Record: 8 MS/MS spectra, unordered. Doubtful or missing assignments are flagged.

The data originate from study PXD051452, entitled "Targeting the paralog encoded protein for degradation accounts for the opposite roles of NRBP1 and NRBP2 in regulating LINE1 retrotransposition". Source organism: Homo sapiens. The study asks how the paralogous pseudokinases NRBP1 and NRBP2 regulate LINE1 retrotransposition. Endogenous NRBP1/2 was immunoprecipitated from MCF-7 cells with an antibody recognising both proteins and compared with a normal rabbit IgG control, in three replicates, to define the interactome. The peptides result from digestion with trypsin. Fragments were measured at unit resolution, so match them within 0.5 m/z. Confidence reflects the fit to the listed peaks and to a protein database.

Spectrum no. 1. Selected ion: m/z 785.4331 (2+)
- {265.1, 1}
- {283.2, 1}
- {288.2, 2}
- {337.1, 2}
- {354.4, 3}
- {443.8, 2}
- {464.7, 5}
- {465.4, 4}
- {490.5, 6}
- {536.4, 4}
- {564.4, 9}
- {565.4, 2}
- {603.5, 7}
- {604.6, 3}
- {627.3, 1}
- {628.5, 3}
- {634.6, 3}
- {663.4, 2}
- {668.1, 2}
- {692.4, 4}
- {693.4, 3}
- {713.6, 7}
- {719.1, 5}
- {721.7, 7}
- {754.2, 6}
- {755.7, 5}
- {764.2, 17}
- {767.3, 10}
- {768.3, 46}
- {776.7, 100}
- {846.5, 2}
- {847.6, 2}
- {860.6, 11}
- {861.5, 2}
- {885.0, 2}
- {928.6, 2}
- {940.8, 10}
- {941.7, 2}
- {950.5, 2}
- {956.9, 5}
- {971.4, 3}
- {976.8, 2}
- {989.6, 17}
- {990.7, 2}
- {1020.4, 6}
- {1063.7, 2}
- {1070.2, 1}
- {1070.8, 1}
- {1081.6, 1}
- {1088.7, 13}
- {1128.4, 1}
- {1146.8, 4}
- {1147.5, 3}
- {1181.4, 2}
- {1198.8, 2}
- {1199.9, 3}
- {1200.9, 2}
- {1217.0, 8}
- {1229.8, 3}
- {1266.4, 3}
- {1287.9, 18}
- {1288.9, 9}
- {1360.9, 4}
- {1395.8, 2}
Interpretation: [Delta:H(2)C(2)]-QKAQVEQELTTLR
Match confidence: tentative
Measured neutral mass: 1568.852 Da
Interpreted peaks: 354.4 (b3), 465.4 (b4-NH3), 490.5 (y4), 564.4 (b5-NH3), 565.4 (b5-NH3+i), 603.5 (y5), 604.6 (y5+i), 692.4 (b6-H2O), 776.7 (parent-H2O^2), 860.6 (y7), 861.5 (y7+i), 989.6 (y8), 990.7 (y8+i), 1088.7 (y9), 1198.8 (y10-H2O), 1199.9 (y10-NH3), 1200.9 (y10-NH3+i), 1287.9 (y11), 1288.9 (y11+i)

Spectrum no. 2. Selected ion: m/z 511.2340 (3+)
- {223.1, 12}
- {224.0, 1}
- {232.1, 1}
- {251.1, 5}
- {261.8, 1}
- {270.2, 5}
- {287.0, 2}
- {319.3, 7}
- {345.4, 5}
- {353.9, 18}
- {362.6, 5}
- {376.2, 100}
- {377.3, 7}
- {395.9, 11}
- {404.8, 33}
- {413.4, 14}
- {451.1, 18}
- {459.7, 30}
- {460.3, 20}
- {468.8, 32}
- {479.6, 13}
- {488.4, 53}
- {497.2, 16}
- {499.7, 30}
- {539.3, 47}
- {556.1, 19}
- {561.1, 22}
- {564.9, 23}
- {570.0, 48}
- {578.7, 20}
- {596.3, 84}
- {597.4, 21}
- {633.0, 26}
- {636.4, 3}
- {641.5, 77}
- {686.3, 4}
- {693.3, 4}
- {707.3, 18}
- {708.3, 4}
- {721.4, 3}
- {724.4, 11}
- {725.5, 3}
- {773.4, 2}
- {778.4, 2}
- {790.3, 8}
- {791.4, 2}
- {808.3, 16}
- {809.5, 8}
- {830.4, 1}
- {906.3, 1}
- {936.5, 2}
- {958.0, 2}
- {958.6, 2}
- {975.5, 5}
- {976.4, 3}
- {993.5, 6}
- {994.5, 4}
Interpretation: no confident match
Measured neutral mass: 1530.680 Da

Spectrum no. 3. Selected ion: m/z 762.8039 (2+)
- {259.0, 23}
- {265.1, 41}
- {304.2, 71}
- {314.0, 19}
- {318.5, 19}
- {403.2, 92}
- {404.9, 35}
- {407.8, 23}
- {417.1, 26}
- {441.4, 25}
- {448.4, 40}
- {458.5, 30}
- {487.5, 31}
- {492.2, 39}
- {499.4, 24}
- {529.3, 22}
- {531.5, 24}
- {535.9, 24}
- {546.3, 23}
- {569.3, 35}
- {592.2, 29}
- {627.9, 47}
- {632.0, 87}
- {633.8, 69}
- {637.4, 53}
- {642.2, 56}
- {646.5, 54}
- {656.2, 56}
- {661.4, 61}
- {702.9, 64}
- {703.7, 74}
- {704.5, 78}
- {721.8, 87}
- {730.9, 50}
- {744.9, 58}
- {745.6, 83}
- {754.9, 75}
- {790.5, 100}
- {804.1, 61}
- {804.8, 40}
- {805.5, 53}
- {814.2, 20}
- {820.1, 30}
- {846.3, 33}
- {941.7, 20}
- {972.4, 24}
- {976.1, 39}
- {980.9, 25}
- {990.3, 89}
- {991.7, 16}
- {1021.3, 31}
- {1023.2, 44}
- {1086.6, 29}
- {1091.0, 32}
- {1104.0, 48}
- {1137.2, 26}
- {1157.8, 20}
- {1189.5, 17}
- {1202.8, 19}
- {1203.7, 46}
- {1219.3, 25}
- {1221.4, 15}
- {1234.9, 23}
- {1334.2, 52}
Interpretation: EEEM[Oxidation]GEE[Methyl]EEVER
Match confidence: tentative
Runners-up: EEEM[Oxidation]GE[Methyl]EEEVER, doubtful; EEEM[Oxidation]GEEEE[Methyl]VER, doubtful
Organism: Homo sapiens | Measured neutral mass: 1523.593 Da
Interpreted peaks for the leading candidate: 259.0 (b2), 304.2 (y2), 403.2 (y3), 569.3 (y9^2), 592.2 (b5), 633.8 (y10^2), 661.4 (y5), 804.1 (y6), 972.4 (y8-H2O), 990.3 (y8), 1137.2 (y9), 1221.4 (b10)

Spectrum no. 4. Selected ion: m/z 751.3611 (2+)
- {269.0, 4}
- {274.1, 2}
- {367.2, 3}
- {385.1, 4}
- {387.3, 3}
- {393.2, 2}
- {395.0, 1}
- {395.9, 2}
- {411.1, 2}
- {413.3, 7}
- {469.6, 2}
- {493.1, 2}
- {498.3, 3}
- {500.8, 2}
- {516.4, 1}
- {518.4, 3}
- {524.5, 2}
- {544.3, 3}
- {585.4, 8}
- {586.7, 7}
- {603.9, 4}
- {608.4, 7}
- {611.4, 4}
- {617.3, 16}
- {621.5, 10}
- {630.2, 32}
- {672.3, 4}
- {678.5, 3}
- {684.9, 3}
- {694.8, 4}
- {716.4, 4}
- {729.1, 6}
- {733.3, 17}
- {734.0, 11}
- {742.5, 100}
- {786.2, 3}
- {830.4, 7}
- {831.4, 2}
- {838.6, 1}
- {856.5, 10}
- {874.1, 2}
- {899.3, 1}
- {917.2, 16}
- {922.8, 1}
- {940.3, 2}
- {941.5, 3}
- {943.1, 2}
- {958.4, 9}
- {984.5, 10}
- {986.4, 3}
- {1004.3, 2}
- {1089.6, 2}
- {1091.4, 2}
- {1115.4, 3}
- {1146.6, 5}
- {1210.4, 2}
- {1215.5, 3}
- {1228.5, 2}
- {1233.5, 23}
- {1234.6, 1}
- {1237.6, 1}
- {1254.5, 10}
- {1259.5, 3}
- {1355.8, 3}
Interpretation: [Delta:H(2)C(2)]-LESGMQNMSIHTK
Match confidence: leaning
Measured neutral mass: 1500.708 Da
Interpreted peaks: 269.0 (b2), 367.2 (y3-H2O), 413.3 (b4), 498.3 (y4), 544.3 (b5), 585.4 (y5), 617.3 (y11^2), 672.3 (b6), 716.4 (y6), 742.5 (parent-H2O^2), 786.2 (b7), 830.4 (y7), 831.4 (y7+i), 917.2 (b8), 941.5 (y8-NH3), 958.4 (y8), 986.4 (b9-H2O), 1146.6 (y10), 1215.5 (y11-H2O), 1233.5 (y11), 1234.6 (y11+i), 1254.5 (b11), 1355.8 (b12)

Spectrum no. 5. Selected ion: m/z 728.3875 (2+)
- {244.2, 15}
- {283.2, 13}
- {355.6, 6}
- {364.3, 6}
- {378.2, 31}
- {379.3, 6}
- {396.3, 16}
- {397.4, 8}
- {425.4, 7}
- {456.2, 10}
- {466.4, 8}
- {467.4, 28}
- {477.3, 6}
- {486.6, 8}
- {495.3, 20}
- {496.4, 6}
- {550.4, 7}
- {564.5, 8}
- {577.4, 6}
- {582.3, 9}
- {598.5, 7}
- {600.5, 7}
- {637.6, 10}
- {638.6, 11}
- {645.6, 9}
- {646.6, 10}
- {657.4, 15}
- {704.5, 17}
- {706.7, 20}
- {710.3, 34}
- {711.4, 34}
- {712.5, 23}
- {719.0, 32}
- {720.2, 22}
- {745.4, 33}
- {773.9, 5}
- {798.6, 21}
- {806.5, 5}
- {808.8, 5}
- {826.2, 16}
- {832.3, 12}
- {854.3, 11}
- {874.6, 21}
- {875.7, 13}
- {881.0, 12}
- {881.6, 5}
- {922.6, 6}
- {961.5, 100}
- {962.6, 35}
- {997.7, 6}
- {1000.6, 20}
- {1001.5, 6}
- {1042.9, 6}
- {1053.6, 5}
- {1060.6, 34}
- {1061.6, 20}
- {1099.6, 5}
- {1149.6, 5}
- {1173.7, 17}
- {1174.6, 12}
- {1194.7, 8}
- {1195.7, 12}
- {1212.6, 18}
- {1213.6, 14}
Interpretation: D[Dehydrated]GKLVSESSDVLPK
Match confidence: fairly confident
Mods: dehydration on D1 | Organism: Homo sapiens | Measured neutral mass: 1454.760 Da
Interpreted peaks: 244.2 (y2), 283.2 (b3), 364.3 (y7-H2O^2), 378.2 (b4-H2O), 396.3 (b4), 467.4 (a5), 477.3 (b5-H2O), 495.3 (b5), 496.4 (b5+i), 550.4 (b11^2), 582.3 (b6), 719.0 (parent-H2O^2), 745.4 (y7), 874.6 (y8), 875.7 (y8+i), 961.5 (y9), 962.6 (y9+i), 1000.6 (b10), 1001.5 (b10+i), 1060.6 (y10), 1061.6 (y10+i), 1099.6 (b11), 1173.7 (y11), 1174.6 (y11+i), 1194.7 (b12-H2O), 1195.7 (b12-NH3), 1212.6 (b12), 1213.6 (b12+i)

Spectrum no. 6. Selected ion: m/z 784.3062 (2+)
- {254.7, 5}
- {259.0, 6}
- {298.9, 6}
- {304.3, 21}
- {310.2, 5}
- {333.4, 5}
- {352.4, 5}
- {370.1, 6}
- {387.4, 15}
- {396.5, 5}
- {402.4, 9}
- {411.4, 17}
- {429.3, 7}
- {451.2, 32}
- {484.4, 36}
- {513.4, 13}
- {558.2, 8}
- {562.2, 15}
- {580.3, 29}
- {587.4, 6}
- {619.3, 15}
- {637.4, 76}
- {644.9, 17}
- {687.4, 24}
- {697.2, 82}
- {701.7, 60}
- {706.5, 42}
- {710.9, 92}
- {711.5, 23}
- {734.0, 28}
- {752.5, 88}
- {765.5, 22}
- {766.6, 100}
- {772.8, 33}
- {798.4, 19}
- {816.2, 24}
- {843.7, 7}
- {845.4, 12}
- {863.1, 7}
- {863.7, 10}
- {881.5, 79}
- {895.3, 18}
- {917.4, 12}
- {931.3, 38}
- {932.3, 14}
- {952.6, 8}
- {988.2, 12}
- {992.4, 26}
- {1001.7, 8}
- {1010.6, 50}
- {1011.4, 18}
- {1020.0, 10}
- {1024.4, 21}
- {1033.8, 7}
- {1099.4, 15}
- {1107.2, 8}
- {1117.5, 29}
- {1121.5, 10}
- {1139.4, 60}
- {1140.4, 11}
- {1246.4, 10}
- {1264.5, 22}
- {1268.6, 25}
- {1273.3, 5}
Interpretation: GVE[Methyl]EEEEDGEM[Oxidation]RE
Match confidence: leaning
Runners-up: GVEE[Methyl]EEEDGEM[Oxidation]RE, doubtful
Organism: Homo sapiens | Measured neutral mass: 1566.598 Da
Interpreted peaks for the leading candidate: 304.3 (y2), 411.4 (b4-H2O), 429.3 (b4), 451.2 (y3), 558.2 (b5), 580.3 (y4), 619.3 (y5-H2O), 637.4 (y5), 687.4 (b6), 706.5 (y11^2), 710.9 (b12^2), 752.5 (y6), 798.4 (b7-H2O), 816.2 (b7), 881.5 (y7), 931.3 (b8), 932.3 (b8+i), 992.4 (y8-H2O), 1010.6 (y8), 1099.4 (b10-H2O), 1117.5 (b10), 1121.5 (y9-H2O), 1139.4 (y9), 1140.4 (y9+i), 1264.5 (b11), 1268.6 (y10)

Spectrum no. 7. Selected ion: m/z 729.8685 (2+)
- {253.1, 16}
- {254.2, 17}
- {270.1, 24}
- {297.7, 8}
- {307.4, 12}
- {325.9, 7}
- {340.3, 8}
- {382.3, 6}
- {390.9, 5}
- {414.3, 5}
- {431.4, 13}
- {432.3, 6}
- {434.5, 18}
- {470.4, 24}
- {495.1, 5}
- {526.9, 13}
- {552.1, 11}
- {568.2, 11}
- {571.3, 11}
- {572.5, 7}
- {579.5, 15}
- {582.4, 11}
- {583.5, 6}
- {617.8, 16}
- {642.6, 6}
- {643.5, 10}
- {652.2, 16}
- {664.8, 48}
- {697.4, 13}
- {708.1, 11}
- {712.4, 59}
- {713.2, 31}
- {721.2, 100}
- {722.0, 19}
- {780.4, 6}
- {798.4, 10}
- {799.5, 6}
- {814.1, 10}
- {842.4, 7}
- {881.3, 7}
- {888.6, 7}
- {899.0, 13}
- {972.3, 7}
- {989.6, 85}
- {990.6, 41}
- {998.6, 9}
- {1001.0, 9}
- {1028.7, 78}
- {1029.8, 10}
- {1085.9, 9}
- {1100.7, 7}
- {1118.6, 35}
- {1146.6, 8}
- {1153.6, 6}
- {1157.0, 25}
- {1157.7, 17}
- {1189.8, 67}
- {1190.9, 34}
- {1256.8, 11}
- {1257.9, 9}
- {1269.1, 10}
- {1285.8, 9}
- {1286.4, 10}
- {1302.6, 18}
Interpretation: LRAETE[Methyl]QGEQQR
Match confidence: fairly confident
Mods: methylation on E6 | Organism: Homo sapiens | Measured neutral mass: 1457.722 Da
Interpreted peaks: 270.1 (b2), 414.3 (y3-NH3), 431.4 (y3), 470.4 (b4), 571.3 (b5), 697.4 (b6-NH3), 721.2 (parent-H2O^2), 842.4 (b7), 888.6 (y7), 989.6 (y8), 990.6 (y8+i), 1028.7 (b9), 1029.8 (b9+i), 1100.7 (y9-H2O), 1118.6 (y9), 1189.8 (y10), 1190.9 (y10+i), 1256.8 (a11)

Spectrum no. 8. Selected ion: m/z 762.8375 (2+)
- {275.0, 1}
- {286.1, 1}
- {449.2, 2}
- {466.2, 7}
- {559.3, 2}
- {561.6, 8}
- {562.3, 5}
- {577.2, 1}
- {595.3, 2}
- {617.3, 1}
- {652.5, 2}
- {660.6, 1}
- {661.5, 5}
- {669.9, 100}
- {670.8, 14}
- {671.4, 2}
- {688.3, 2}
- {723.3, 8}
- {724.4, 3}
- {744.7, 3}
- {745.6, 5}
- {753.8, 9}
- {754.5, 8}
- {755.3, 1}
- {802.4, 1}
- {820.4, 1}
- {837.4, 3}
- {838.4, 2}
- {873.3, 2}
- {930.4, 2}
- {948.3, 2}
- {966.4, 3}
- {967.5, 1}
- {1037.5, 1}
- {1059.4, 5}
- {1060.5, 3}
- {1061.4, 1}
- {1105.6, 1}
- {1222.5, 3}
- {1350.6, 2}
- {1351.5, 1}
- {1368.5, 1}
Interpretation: ADSERQ[Deamidated]NQEYQR
Match confidence: fairly confident
Mods: deamidation on Q6 | Organism: Homo sapiens | Measured neutral mass: 1523.660 Da
Interpreted peaks: 449.2 (y3-NH3), 466.2 (y3), 561.6 (y8^2), 595.3 (y4), 669.9 (y10^2), 671.4 (b6-NH3), 688.3 (b6), 723.3 (y5), 724.4 (y5+i), 753.8 (parent-H2O^2), 837.4 (y6), 838.4 (y6+i), 930.4 (b8), 966.4 (y7), 967.5 (y7+i), 1059.4 (b9), 1060.5 (b9+i), 1222.5 (b10), 1350.6 (b11), 1351.5 (b11+i)